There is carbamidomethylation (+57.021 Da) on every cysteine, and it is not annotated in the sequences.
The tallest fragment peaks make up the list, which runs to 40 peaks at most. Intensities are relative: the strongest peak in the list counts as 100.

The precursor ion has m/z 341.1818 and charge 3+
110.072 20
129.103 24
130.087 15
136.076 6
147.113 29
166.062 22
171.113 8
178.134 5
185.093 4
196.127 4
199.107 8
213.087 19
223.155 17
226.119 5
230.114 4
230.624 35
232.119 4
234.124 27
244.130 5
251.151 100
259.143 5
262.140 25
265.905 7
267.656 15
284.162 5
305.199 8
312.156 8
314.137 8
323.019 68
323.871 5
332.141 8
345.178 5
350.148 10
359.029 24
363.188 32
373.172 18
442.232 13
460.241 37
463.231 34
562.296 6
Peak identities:
mz,ion
147.113,y1 +K
262.140,y2 +D
363.188,y3 +T
460.241,y4 +P
230.624,y4^2
251.151,b2 +LH
463.231,b4 +PD
232.119,b4^2
562.296,b5 +V
129.103,y1-18
130.087,y1-17
244.130,y2-18
345.178,y3-18
442.232,y4-18
223.155,a2
171.113,PT-28 internal
185.093,PD-28 internal
199.107,PT internal
213.087,PD internal
312.156,PDV internal
314.137,PTD internal
350.148,HPD internal
110.072,Imm-H
Hits:
1. LHPDVPTDK, probability 0.99
PTMs: none | Error: -0.4 ppm | Explained intensity: 66% | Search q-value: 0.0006 | Source protein: BCL-6 corepressor (BCOR, Q6W2J9) | Position in protein: 775-783 | Taxon: Homo sapiens

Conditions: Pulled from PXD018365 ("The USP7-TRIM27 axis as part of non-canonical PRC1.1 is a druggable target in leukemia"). This sample is of Homo sapiens origin. Cleaved with trypsin. Acquisition: HCD on Q Exactive.